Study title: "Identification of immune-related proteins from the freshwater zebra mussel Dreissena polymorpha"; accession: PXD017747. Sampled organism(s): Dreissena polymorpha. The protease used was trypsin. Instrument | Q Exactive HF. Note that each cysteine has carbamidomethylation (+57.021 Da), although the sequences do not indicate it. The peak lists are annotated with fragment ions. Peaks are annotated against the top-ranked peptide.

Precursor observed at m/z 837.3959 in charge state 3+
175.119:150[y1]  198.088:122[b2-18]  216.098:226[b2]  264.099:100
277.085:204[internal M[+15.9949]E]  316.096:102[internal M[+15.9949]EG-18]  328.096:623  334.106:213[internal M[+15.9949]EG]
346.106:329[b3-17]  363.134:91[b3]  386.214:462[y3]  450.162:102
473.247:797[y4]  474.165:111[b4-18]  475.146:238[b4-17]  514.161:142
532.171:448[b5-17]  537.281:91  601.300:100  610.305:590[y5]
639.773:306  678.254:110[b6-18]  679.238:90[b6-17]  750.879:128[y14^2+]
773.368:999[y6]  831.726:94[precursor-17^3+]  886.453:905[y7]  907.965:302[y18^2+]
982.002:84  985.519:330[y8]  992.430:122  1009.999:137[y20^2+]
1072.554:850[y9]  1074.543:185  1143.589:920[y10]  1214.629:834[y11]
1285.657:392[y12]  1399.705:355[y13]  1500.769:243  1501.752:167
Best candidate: QSM[+15.9949]EGFGGSLTNAAASVIYHSPNR
Reliability: 99%
Calculated monoisotopic mass: 2509.1656 Da | Mass error: +0.1 ppm | Explained intensity: 82% | Backbone bonds with an ion: 17 of 23 | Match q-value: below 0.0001 | Precursor neutral mass: 2509.166 Da | Residues the ladder does not order: Q1-S2, G5-F6, G7-L10, P22-N23